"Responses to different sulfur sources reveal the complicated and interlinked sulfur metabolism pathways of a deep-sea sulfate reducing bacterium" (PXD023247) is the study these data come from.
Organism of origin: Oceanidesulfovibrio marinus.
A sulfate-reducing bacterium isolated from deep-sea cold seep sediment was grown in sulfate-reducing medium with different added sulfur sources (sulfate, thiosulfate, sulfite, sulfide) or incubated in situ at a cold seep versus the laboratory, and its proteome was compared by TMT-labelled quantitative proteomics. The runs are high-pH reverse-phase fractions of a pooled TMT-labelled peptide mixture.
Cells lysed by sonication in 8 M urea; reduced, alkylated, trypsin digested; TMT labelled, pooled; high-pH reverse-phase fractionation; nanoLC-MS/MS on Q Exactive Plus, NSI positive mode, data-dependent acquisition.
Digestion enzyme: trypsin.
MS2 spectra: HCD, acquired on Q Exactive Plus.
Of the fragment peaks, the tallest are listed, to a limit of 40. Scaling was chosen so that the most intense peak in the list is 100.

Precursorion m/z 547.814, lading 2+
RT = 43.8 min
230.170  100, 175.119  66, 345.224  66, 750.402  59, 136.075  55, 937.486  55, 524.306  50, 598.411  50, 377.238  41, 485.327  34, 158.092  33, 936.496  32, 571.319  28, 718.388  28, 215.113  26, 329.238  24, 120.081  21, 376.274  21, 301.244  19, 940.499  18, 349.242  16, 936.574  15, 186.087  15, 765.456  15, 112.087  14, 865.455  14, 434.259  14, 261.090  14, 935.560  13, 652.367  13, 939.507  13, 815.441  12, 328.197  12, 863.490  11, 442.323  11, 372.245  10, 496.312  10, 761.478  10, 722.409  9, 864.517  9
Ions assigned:
m/z 175.119: y1
m/z 345.224: y3
m/z 571.319: y5
m/z 718.388: y6
m/z 377.238: b1
m/z 524.306: b2
m/z 750.402: b4
m/z 863.490: b5
m/z 158.092: y1-NH3
m/z 215.113: y2-NH3
m/z 328.197: y3-NH3
m/z 349.242: a1
m/z 496.312: a2
m/z 722.409: a4
m/z 112.087: R-NH3 immonium
m/z 120.081: F immonium
m/z 230.170: tag ion
Putative peptide: [TMT6plex]-FFPELGR, probability 99%
Chemical formula: C50[13C]4H80N11[15N]O12; Share of listed intensity explained: 55%; Backbone bonds with an ion: 5 of 6; Order not fixed by the main ion series: P3-E4